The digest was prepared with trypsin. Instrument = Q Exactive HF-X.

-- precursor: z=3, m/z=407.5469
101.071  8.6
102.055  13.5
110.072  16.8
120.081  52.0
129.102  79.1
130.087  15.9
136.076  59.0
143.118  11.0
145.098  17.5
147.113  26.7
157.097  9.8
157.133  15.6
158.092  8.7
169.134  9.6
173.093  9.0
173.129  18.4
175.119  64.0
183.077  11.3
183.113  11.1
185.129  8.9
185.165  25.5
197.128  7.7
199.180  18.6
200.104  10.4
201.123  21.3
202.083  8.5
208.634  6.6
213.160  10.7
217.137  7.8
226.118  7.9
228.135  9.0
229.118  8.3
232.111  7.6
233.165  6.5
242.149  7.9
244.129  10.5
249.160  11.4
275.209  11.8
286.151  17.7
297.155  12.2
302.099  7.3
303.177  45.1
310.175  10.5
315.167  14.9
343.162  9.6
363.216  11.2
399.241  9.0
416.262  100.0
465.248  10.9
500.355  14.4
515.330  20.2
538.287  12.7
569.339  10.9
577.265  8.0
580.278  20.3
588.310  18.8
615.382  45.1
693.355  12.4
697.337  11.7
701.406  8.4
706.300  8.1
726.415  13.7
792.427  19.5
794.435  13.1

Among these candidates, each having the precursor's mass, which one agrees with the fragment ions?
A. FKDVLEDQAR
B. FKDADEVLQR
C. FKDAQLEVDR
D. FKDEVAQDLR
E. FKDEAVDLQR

B, which is FKDADEVLQR. Number of matched b and y ions: 1 for A, 7 for B, 1 for C, 2 for D and 5 for E.

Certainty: near certain
Peak annotations: 101.071 Q immonium | 102.055 E immonium | 120.081 F immonium | 158.092 y1-NH3 | 175.119 y1 | 208.634 y3++ | 286.151 y2-NH3 | 302.099 int DAD | 303.177 y2 | 315.167 int KDA | 399.241 y3-NH3 | 416.262 y3 | 515.330 y4 | 577.265 b5 | 706.300 b6